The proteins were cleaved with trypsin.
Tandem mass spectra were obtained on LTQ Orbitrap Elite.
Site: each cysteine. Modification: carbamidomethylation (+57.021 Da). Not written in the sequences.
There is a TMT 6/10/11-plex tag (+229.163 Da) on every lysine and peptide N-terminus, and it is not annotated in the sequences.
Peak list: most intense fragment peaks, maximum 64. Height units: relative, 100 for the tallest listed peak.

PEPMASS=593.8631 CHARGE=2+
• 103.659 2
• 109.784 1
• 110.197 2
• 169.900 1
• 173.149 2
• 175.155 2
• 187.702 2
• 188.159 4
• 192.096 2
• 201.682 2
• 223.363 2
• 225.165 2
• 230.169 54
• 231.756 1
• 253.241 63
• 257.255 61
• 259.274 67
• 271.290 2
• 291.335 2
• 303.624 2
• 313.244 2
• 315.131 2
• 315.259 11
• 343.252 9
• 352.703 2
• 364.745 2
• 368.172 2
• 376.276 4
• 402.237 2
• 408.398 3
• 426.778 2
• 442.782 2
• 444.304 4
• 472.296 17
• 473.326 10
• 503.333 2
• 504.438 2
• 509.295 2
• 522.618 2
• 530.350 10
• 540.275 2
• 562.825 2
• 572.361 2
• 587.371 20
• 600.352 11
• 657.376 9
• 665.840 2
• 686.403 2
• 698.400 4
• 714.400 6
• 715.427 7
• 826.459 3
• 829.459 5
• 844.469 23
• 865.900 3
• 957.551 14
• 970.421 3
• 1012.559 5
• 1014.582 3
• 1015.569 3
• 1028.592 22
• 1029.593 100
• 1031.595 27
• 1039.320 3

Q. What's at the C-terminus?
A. K, that is, lysine.

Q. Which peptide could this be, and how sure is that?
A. IEQGGPK (99%)

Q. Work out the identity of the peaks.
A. 376.276 y(1) | 473.326 y(2) | 530.350 y(3) | 587.371 y(4) | 715.427 y(5) | 844.469 y(6) | 343.252 b(1) | 472.296 b(2) | 600.352 b(3) | 657.376 b(4) | 714.400 b(5) | 698.400 y(5)-NH3 | 826.459 y(6)-H2O | 315.259 a(1) | 444.304 a(2) | 572.361 a(3) | 686.403 a(5) | 315.131 EQG internal | 230.169 tag ion